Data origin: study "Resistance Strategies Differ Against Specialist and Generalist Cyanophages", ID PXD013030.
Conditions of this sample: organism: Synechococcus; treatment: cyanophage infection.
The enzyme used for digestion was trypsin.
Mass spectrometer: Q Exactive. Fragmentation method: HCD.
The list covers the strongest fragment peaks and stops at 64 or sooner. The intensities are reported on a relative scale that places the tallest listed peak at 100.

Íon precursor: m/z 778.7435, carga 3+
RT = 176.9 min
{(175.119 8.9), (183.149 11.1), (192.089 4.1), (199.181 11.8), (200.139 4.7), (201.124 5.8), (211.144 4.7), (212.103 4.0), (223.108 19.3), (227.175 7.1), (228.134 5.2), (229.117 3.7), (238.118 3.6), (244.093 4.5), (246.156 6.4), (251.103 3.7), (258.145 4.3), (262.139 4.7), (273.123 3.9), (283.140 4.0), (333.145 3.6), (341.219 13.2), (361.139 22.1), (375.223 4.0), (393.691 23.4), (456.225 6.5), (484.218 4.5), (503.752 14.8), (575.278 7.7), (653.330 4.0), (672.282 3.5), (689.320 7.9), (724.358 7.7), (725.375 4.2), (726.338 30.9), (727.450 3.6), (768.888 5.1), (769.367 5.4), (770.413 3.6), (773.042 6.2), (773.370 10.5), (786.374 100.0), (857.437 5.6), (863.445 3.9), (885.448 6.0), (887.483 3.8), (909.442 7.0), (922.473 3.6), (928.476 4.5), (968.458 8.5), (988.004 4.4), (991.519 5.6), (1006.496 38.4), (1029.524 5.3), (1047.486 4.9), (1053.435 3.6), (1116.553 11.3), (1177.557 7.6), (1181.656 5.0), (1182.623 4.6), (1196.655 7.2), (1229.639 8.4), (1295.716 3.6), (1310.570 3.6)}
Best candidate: IINITSVVGLM(+15.99)GNPGQANYSAAK [0.90]
Modified residues: oxidation on M11 | Precursor error: +1.6 ppm | Share of listed intensity explained: 22% | Bond coverage: 7 of 22 | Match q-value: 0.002
Assignments:
* 199.181 = a2
* 200.139 = y2-18
* 201.124 = y2-17
* 227.175 = b2
* 283.140 = internal PGQ
* 341.219 = b3
* 503.752 = y10(2+)
* 653.330 = y6
* 724.358 = y7
* 909.442 = y9
* 1006.496 = y10
* 1177.557 = y12